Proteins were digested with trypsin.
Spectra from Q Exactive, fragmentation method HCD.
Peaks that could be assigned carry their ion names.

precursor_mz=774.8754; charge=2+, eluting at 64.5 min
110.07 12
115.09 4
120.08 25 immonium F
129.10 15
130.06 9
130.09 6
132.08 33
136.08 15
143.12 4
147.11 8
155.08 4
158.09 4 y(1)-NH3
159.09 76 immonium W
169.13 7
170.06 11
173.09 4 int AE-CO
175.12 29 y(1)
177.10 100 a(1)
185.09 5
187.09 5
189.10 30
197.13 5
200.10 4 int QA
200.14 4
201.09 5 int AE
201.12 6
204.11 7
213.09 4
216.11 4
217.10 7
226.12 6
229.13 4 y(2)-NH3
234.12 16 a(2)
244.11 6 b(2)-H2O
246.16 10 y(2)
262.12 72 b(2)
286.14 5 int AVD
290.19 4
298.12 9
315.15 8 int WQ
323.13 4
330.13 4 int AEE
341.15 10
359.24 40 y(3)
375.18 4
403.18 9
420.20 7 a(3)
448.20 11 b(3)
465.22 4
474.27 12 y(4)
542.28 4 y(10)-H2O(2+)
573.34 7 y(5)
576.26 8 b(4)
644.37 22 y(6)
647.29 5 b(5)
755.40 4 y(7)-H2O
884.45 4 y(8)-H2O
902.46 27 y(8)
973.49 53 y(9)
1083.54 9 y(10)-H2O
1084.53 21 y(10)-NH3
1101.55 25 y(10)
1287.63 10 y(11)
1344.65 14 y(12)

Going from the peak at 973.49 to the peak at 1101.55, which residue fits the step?
The peaks are 128.06 apart, matching glutamine (Q) with residue mass 128.06.

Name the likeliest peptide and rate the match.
{"(cam)-FGWQAEEAVDIAR": 0.85, "other": 0.15}